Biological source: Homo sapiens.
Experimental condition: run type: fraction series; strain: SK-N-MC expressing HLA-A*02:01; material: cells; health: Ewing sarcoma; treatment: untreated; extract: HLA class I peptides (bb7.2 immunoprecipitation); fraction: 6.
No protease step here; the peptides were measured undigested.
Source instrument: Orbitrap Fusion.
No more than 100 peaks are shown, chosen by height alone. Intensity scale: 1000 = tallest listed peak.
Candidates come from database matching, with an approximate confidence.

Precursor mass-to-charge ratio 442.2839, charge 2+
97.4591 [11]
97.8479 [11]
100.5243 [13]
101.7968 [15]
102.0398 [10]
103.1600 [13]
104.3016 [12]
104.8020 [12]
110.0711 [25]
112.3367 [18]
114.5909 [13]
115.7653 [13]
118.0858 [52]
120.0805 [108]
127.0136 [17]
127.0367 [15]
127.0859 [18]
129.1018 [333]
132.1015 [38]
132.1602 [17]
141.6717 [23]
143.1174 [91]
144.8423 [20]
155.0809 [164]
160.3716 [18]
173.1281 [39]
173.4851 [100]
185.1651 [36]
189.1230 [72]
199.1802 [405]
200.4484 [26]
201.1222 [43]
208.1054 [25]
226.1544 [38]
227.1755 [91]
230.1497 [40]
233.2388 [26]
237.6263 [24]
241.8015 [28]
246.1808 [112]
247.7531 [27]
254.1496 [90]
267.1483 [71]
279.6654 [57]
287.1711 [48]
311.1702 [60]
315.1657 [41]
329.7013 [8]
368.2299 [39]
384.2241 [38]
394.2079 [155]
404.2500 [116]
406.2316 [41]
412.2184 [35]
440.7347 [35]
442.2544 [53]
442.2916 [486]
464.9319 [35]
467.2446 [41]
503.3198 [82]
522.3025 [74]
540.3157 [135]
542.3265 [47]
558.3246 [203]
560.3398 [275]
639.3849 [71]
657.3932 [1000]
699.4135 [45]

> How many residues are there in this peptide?
Length: 9 residues.

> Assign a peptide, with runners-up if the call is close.
ILPGVGTKV, 90% or LIVPGGVKT, 5%
More than one peptide fits the precursor and some of the fragments.

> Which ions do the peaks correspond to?
y1 at 118.09, internal PG-CO at 127.09, internal PG at 155.08, a2 at 199.18, b2 at 227.18, internal TK at 230.15, y2 at 246.18, internal PGV at 254.15, internal GTK at 287.17, internal PGVG at 311.17, internal GVGT at 315.17, y4 at 404.25, internal PGVGT at 412.22, y5 at 503.32, internal PGVGTK at 540.32, y6-H2O at 542.33, y6 at 560.34, y7-H2O at 639.38, y7 at 657.39

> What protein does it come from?
N-glycosylase/DNA lyase (OGG1, O15527), residues 242 to 250.

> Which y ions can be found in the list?
y1, y2, y4, y5, y6 and y7.

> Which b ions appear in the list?
b2.